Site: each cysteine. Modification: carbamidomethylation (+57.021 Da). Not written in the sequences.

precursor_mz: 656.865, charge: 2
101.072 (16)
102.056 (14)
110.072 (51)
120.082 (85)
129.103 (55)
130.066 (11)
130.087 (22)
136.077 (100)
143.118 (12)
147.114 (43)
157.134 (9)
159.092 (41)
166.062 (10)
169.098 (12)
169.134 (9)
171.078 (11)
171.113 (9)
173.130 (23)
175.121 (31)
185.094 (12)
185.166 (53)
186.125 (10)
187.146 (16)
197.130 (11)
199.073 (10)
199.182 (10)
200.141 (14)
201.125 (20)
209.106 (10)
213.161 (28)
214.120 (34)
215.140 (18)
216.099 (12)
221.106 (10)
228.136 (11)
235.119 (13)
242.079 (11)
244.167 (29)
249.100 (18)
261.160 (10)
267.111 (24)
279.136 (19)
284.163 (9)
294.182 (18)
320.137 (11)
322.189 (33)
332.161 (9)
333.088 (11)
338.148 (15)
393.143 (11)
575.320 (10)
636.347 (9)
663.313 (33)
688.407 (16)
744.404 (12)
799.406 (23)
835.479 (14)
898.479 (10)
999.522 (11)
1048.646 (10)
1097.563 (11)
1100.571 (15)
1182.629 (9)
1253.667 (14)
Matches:
#1 VLTTVYNDLFK - firm
Mods: none
Calculated mass: 1311.7075 Da
Share of listed intensity explained: 38%
Backbone bonds with an ion: 7 of 10
From protein: Exportin (CRM1, A0A1D8PRR9)
Position in protein: 1011-1021
Taxon: Candida albicans
Measured neutral mass: 1311.715 Da
Peak assignments: 147.114 y1 +K; 294.182 y2 +F; 636.347 y5 +NDL; 799.406 y6 +Y; 898.479 y7 +V; 999.522 y8 +T; 1100.571 y9 +T; 213.161 b2 +VL; 129.103 y1-18; 130.087 y1-17; 185.166 a2; 393.143 int. YND; 120.082 imm F; 136.077 imm Y
Likely interfering peptide: GCDFFIESLAR/2 at m/z 657.81, with 175.121 y1; 333.088 b3; 575.320 y5; 688.407 y6; 835.479 y7

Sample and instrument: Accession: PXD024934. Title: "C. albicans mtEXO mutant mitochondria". Biological source: Candida albicans. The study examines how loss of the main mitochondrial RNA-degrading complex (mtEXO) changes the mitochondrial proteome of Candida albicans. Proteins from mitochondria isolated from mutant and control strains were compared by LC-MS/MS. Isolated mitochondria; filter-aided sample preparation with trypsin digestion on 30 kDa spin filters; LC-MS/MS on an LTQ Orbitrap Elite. Conditions of this sample: material: isolated mitochondria; extract: FASP trypsin digest. Proteolysis: trypsin. Precursors were fragmented using HCD; instrument: LTQ Orbitrap Elite.